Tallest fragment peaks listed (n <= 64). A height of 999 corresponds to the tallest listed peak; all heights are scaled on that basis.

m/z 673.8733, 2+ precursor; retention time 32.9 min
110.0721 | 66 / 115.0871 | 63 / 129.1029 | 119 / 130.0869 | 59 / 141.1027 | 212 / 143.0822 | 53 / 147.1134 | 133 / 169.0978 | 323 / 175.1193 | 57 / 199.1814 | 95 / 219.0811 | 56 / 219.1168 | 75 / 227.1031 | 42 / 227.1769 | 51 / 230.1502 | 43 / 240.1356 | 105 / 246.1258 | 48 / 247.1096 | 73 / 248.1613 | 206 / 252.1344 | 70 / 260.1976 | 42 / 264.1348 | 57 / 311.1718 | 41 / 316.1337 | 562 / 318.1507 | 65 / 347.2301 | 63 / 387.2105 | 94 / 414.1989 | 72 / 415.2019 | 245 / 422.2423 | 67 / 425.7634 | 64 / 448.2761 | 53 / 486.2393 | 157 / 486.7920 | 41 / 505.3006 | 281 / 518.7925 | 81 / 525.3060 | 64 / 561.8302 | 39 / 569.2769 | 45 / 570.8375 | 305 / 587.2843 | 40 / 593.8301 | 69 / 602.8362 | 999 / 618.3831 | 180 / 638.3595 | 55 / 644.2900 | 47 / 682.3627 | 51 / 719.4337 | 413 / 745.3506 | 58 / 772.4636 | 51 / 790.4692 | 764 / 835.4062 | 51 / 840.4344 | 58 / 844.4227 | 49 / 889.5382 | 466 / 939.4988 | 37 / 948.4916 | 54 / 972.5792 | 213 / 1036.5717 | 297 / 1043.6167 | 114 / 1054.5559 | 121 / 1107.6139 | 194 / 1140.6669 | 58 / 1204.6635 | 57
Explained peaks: y1 +K 147.1134; y2 +T 248.1613; y3 +V 347.2301; y4 +T 448.2761; y5 +G 505.3006; y6 +L 618.3831; y7 +T 719.4337; y8 +A 790.4692; y9 +V 889.5382; y10 +M(+15.99) 1036.5717; y10++ 518.7925; y11 +A 1107.6139; y12 +P 1204.6635; y12++ 602.8362; y13++ +A 638.3595; b2 +AA 143.0822; b3 +P 240.1356; b4 +A 311.1718; y1-H2O 129.1029; y1-NH3 130.0869; y2-H2O 230.1502; y8-H2O 772.4636; y10-CH4SO 972.5792; y10-CH4SO++ 486.7920; y11-CH4SO 1043.6167; y12-CH4SO 1140.6669; y12-CH4SO++ 570.8375; y12-H2O++ 593.8301; a2 115.0871; AP-CO internal 141.1027; AP internal 169.0978; AM(+15.99) internal 219.0811; M(+15.99)V-CO internal 219.1168; M(+15.99)V internal 247.1096; PAM(+15.99) internal 316.1337; AM(+15.99)V internal 318.1507; PAM(+15.99)V internal 415.2019; PAM(+15.99)VA internal 486.2393; PAM(+15.99)VAT internal 587.2843
Best match: AAPAM(+15.99)VATLGTVTK (confident, 99%)
Elemental formula: C58H103N15O19S
Calculated mass: 1345.7275 Da
Error: +3.3 ppm
Bonds covered: 13 of 13
Source protein: Serine/threonine-protein phosphatase 6 regulatory subunit 2 (PPP6R2, O75170)
Taxon: Homo sapiens
Measured neutral mass: 1345.732 Da
Order taken from the database: none

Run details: organism=Homo sapiens. Note that fragmentation was by HCD.